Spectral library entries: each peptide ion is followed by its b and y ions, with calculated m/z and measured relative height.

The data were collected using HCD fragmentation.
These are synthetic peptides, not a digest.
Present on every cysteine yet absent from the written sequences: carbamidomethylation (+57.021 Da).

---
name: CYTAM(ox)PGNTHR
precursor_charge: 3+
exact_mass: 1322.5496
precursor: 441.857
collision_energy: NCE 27
peakList:
  175.119: 90  # y1
  207.116: 20  # y3^2
  264.138: 10  # y4^2
  312.178: 60  # y2
  324.101: 110  # b2
  341.175: 430  # y6^2
  413.226: 120  # y3
  414.693: 220  # y7^2
  425.149: 100  # b3
  450.211: 50  # y8^2
  496.186: 240  # b4
  500.735: 210  # y9^2
  527.268: 250  # y4
  582.267: 50  # y10^2
  584.290: 170  # y5
  643.221: 90  # b5
  681.343: 1000  # y6
  828.378: 40  # y7
  899.415: 20  # y8

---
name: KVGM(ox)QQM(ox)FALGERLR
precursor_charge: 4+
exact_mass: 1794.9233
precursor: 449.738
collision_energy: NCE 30
peakList:
  175.119: 60  # y1
  216.617: 10  # b4^2
  222.656: 20  # y3^2
  228.171: 60  # b2
  280.647: 100  # b5^2
  285.192: 30  # b3
  288.203: 30  # y2
  315.688: 80  # y5^2
  344.676: 60  # b6^2
  370.203: 10  # y9^3
  372.230: 230  # y6^2
  407.748: 490  # y7^2
  418.194: 40  # b7^2
  432.228: 80  # b4
  444.304: 10  # y3
  481.283: 1000  # y8^2
  523.594: 10  # y13^3
  554.800: 420  # y9^2
  560.286: 90  # b5
  618.830: 90  # y10^2
  630.368: 20  # y5
  682.859: 40  # y11^2
  688.345: 60  # b6

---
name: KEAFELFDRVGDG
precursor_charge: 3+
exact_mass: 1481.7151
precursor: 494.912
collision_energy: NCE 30
peakList:
  191.066: 80  # y2
  248.088: 30  # y3
  258.145: 60  # b2
  303.150: 40  # b5^2
  329.182: 70  # b3
  347.156: 30  # y4
  383.180: 220  # y7^2
  439.722: 30  # y8^2
  476.250: 240  # b4
  503.257: 210  # y5
  568.790: 110  # b9^2
  605.293: 800  # b5
  618.284: 990  # y6
  646.835: 40  # b11^2
  704.349: 70  # b12^2
  718.377: 460  # b6
  765.353: 1000  # y7
  878.437: 120  # y8

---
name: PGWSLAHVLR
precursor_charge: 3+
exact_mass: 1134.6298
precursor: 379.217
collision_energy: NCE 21
peakList:
  155.081: 100  # b2
  175.119: 50  # y1
  262.669: 290  # y4^2
  288.203: 110  # y2
  298.187: 80  # y5^2
  341.161: 50  # b3
  354.729: 50  # y6^2
  375.190: 160  # b7^2
  387.271: 300  # y3
  398.245: 230  # y7^2
  424.724: 20  # b8^2
  428.193: 40  # b4
  491.285: 320  # y8^2
  519.796: 1000  # y9^2
  524.330: 230  # y4
  541.277: 60  # b5
  595.367: 160  # y5
  612.314: 80  # b6
  708.452: 70  # y6
  795.484: 180  # y7

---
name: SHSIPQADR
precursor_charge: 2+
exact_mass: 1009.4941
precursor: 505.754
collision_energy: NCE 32
peakList:
  175.119: 150  # y1
  225.098: 930  # b2
  293.651: 20  # y5^2
  312.130: 310  # b3
  361.183: 20  # y3
  425.214: 60  # b4
  462.238: 140  # y8^2
  489.242: 20  # y4
  586.294: 990  # y5
  699.378: 270  # y6
  786.410: 1000  # y7

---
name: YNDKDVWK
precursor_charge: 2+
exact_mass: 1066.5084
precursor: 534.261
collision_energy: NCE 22
peakList:
  147.113: 760  # y1
  278.114: 590  # b2
  333.192: 450  # y2
  393.140: 300  # b3
  395.708: 60  # y6^2
  432.261: 800  # y3
  452.730: 1000  # y7^2
  461.209: 70  # b7^2
  521.235: 90  # b4
  547.287: 270  # y4
  636.262: 830  # b5
  675.382: 320  # y5
  735.331: 430  # b6
  790.409: 870  # y6
  904.452: 240  # y7
  921.410: 660  # b7